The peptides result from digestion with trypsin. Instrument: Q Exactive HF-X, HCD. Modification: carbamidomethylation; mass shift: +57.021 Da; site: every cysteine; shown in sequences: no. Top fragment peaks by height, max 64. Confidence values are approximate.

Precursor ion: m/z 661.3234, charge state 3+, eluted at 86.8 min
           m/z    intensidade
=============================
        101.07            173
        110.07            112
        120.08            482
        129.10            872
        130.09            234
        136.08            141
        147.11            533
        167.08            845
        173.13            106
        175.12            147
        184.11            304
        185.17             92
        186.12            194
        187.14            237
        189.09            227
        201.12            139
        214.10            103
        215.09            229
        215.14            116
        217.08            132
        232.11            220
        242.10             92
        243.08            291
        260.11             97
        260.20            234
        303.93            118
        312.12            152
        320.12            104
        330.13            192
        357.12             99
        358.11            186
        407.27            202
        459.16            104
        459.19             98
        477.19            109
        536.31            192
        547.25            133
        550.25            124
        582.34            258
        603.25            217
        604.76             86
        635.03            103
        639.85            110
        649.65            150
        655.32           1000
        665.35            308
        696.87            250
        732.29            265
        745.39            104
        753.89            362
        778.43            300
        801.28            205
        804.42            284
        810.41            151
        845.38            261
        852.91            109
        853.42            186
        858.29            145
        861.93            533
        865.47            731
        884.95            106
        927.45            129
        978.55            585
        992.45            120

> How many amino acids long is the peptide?
17 amino acid residues.

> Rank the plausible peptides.
QMDTNNDGKLSLEEFIK
Match confidence: high, 99%

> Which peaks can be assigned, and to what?
655.32 (parent-H2O³⁺), 129.10 (y1-H2O), 865.47 (y7), 978.55 (y8), 147.11 (y1), 861.93 (y15²⁺), 120.08 (immonium F), 753.89 (y13²⁺), 665.35 (y5), 778.43 (y6), 243.08 (b2-NH3), 804.42 (y14²⁺), 582.34 (y10²⁺), 696.87 (y12²⁺), 260.20 (y2), 130.09 (y1-NH3), 189.09 (int DT-CO), 232.11 (a2), 801.28 (b7-H2O), 407.27 (y3), 186.12 (int GK), 536.31 (y4), 358.11 (b3-NH3), 853.42 (y15-NH3²⁺), 101.07 (a1), 201.12 (int LS), 217.08 (int DT), 927.45 (y16²⁺), 550.25 (b10-H2O²⁺), 639.85 (y11²⁺), 173.13 (int LS-CO), 745.39 (y13-NH3²⁺), 357.12 (b3-H2O), 260.11 (b2), 242.10 (b2-H2O)

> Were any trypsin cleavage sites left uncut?
It contains 1, located after K9.

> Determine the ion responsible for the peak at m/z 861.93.
The peak at m/z 861.93 belongs to y15²⁺, i.e. the last 15 residues (DTNNDGKLSLEEFIK), charge 2+.